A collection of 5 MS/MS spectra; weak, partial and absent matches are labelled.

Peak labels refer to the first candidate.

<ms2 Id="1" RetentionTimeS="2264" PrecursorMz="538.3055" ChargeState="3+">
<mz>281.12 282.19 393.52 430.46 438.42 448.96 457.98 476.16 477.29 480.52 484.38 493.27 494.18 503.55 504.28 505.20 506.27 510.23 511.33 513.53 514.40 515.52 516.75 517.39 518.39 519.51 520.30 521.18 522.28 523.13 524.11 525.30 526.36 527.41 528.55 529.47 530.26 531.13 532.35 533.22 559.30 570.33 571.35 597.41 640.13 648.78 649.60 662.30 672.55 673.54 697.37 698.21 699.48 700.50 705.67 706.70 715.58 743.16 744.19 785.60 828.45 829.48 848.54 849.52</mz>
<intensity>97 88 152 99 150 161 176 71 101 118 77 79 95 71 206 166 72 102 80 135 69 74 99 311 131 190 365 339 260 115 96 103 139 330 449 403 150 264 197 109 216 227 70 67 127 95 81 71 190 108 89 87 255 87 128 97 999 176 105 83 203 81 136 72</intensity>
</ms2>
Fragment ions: y4 430.46; y5 +E 559.30; y6 +L 672.55; y7 +R 828.45; y6 iso1 673.54; y7 iso1 829.48
Top candidate: EGNQKVERLEVALK (prob. 0.40); alternatively something else (prob. 0.60)

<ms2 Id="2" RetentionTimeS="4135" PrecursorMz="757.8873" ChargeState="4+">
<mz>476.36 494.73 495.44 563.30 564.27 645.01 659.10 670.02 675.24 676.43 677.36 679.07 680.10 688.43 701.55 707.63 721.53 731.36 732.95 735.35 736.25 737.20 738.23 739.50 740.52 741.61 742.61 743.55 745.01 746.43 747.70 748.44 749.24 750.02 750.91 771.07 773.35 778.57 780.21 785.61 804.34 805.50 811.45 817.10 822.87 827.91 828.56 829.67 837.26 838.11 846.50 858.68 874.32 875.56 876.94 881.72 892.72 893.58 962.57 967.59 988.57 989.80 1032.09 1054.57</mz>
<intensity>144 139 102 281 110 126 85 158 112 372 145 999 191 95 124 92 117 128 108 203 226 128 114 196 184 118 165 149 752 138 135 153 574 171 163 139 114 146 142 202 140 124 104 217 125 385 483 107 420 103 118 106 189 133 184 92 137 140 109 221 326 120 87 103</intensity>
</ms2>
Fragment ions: y4 476.36; y7 +SAS 721.53; y8 +G 778.57; y10 +PL 988.57; y14^2 679.07; b6 676.43; b7 +Q 804.34; b8 +Y 967.59; b9 +S 1054.57; b15^2 837.26; b15-H2O^2 827.91; y5 or b5 563.30; b6 iso1 677.36
Top candidate: AYEQALQYSPYGSTLPASLPLGSASVTTR (prob. 0.90)
Calculated mass: 3027.5189 Da | Share of listed intensity explained: 31% | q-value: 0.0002

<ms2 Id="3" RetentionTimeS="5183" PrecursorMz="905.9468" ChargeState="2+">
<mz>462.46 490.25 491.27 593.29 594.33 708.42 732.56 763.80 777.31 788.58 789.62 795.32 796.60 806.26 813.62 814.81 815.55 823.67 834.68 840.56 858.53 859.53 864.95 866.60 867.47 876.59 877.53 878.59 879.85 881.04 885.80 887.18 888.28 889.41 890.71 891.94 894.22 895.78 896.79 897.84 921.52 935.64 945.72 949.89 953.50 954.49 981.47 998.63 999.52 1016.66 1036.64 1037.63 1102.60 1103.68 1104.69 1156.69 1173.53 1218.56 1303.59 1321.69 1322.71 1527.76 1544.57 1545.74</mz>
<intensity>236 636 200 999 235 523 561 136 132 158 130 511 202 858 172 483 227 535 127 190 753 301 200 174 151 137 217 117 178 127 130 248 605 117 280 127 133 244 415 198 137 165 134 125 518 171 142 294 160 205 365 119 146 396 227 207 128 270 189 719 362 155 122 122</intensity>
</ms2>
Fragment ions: y6 593.29; y7 +D 708.42; y8 +S 795.32; y9 +A 866.60; y10 +S 953.50; y14 1321.69; b5 490.25; b9 858.53; b10 +S 945.72; b11 +A 1016.66; b12 +S 1103.68; b13 +D 1218.56; y8-H2O 777.31; y14-H2O 1303.59; b9-H2O 840.56; b11-H2O 998.63; b17-NH3 1527.76; a5 462.46; parent-H2O^2 896.79; b5 iso1 491.27; y6 iso1 594.33; b9 iso1 859.53; y10 iso1 954.49; b12 iso1 1104.69; y14 iso1 1322.71
Top candidate: (-17.03)-QAPPLPTGLSASDPGTATF (prob. 0.90)
Calculated mass: 1809.8785 Da | Share of listed intensity explained: 51% | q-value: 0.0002

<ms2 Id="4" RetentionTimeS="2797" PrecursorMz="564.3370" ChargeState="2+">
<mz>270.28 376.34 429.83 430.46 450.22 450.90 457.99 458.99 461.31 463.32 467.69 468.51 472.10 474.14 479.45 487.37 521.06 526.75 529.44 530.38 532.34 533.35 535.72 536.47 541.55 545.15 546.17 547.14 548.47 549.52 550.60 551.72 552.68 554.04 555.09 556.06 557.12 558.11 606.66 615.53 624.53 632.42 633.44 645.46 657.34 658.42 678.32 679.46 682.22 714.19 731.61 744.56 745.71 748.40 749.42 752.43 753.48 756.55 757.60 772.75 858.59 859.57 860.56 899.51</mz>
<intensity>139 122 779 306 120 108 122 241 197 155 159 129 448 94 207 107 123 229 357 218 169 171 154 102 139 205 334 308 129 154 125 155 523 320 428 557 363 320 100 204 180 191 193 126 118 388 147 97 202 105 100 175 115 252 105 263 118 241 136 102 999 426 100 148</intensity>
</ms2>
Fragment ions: y4 430.46; y5 +V 529.44; y6 +Q 657.34; parent-H2O^2 555.09
Top candidate: ILEDQVVAIK (prob. 0.90)
Calculated mass: 1126.6598 Da | Share of listed intensity explained: 8% | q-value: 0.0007

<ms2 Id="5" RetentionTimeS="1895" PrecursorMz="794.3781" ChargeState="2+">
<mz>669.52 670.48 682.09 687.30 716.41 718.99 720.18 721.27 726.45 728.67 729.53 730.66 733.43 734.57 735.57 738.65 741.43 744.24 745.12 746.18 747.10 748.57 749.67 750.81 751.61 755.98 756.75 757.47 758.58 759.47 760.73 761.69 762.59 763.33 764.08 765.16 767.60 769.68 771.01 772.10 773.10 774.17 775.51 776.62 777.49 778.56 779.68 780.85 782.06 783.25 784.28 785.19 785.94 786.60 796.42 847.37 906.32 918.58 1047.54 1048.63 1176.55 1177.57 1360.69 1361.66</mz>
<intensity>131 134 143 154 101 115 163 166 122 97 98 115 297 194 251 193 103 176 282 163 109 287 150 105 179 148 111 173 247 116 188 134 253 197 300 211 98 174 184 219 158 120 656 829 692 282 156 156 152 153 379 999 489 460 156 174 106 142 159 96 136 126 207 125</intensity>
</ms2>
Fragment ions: no ion series assigned
Top candidate: unassigned

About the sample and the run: In terms of species, the sample is from Homo sapiens. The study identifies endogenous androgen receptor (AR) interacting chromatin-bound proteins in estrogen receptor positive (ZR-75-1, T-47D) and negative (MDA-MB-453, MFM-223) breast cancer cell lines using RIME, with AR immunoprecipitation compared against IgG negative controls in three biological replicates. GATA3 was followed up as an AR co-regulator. The protease used was trypsin. The peptide ions were fragmented by CID; the mass spectrometer was LTQ Orbitrap Velos. Fragment tolerance: 0.5 m/z.